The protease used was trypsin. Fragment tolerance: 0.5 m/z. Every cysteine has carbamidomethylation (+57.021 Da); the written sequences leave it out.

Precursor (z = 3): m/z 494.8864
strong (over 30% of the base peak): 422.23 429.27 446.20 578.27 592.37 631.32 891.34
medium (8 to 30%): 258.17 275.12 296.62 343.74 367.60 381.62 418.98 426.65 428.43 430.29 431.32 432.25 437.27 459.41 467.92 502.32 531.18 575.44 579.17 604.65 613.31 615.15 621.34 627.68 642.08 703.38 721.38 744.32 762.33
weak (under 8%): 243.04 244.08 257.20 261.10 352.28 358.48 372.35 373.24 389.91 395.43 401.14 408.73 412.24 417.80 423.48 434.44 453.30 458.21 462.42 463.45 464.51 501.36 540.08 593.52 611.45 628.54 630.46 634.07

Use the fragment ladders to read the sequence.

A neutral mass of 1481.637 Da follows from the precursor at m/z 494.8864 with charge 3+.

y fragments, read from the C-terminus, starting with one water and one proton (19.018):
y2 275.12: +256.10 = possibly K/Q + K/Q
y3 422.23: +147.11 = possibly F, or M(+15.99)
y5 592.37: +170.14 = possibly A + V, or G + L/I
y6 721.38: +129.01 = E
Last y ion to MH+: 761.26 = residues not identified by this step

Stepping through the b ions from the N-terminus, beginning from a proton (1.007):
b2 244.08: +243.07 = possibly D + K/Q, or E + N, or G + W, or R + S
b4 502.32: +258.24 = possibly E + E
b5 631.32: +129.00 = E
b6 762.33: +131.01 = M
b7 891.34: +129.01 = E

Result: [gap 243.07][gap 258.24]EME[gap 170.14][gap 147.11][gap 256.10], incomplete where a mass is shown.

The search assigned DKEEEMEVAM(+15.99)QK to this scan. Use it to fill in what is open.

DK weighs 243.122, for the gap of 243.07.
EE weighs 258.085, for the gap of 258.24.
VA weighs 170.106, for the gap of 170.14.
M(+15.99) weighs 147.035, for the gap of 147.11.
QK weighs 256.154, for the gap of 256.10.
Whole peptide: calculated 1481.638 Da, measured 1481.637.

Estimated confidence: 99%
Matched peaks: 244.08 = b2, 257.20 = y2-H2O, 258.17 = y2-NH3, 275.12 = y2, 381.62 = b6++, 422.23 = y3, 426.65 = y7++, 437.27 = b7-H2O++, 446.20 = b7++, 502.32 = b4, 531.18 = b9++, 592.37 = y5, 593.52 = y5 isotope, 604.65 = b10++, 613.31 = b5-H2O, 631.32 = b5, 703.38 = y6-H2O, 721.38 = y6, 744.32 = b6-H2O, 762.33 = b6, 891.34 = b7